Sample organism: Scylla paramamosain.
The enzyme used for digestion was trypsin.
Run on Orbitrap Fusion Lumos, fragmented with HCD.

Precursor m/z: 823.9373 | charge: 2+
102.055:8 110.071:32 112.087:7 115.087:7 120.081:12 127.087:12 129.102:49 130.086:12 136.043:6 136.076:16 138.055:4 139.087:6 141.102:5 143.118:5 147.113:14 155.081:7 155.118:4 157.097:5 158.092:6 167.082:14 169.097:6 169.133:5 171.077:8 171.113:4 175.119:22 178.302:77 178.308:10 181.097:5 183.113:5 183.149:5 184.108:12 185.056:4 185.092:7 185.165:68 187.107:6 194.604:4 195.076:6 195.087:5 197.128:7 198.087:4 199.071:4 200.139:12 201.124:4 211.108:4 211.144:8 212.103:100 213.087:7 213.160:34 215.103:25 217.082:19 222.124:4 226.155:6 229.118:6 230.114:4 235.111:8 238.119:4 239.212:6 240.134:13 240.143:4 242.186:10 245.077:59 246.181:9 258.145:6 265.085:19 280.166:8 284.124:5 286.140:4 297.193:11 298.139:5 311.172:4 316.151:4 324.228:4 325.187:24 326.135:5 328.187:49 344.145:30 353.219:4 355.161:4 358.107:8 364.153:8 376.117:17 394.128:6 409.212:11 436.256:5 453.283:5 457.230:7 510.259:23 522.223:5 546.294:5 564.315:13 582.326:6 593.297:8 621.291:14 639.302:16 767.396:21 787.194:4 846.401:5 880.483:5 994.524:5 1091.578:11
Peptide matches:
#1 IVDEVPNIKETM(diox)VK: very likely, 90%
Theoretical neutral mass: 1645.8597 Da
Precursor error: +0.2 ppm
Backbone bonds with an ion: 12 of 13
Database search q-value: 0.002
Order not shown by the fragments: I1-V2
Fragment ions: y1 at 147.113 | y2 at 246.181 | y3 at 409.212 | y4 at 510.259 | y5 at 639.302 | y8 at 994.524 | y9 at 1091.578 | y9 2+ at 546.294 | b2 at 213.160 | b3 at 328.187 | b4 at 457.230 | b7 at 767.396 | b8 at 880.483 | y1-H2O at 129.102 | y1-NH3 at 130.086 | y5-H2O at 621.291 | a2 at 185.165 | internal VPN at 311.172 | internal PNI at 325.187 | internal VDE-H2O at 326.135 | internal VDE at 344.145 | internal TM(diox)V at 364.153 | internal ETM(diox)-H2O at 376.117 | internal ETM(diox) at 394.128 | internal PNIK at 453.283 | internal KETM(diox) at 522.223 | internal PNIKE at 582.326 | imm. E at 102.055